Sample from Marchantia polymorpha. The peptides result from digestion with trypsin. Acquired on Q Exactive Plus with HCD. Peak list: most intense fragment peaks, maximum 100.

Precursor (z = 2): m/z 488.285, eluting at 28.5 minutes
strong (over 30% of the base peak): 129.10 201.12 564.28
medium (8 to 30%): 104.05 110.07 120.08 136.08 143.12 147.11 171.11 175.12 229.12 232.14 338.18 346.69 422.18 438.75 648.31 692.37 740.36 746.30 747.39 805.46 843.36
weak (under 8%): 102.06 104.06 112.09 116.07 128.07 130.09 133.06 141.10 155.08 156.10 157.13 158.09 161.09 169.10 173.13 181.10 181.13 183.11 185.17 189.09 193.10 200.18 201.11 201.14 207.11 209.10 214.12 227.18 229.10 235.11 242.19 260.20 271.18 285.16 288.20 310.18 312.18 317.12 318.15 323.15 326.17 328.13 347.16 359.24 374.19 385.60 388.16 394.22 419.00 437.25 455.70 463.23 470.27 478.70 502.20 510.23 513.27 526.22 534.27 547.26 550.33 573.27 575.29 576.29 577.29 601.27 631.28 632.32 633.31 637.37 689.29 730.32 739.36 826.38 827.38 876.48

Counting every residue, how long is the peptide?
The peptide is 8 residues long.

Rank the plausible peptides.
{"VAIKPEYR": "98%"}

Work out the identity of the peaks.
- y1, 175.12
- y2, 338.18
- y4, 564.28
- y5, 692.37
- y5^2, 346.69
- y6, 805.46
- y7^2, 438.75
- b2, 171.11
- y1-NH3, 158.09
- y4-NH3, 547.26
- a2, 143.12
- imm(E), 102.06
- imm(R-NH3), 112.09
- imm(Y), 136.08

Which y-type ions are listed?
y1, y2, y4, y5, y6 and y7.

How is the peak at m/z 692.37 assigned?
That's y5 at m/z 692.37, in other words the last 5 residues (KPEYR), charge 1+.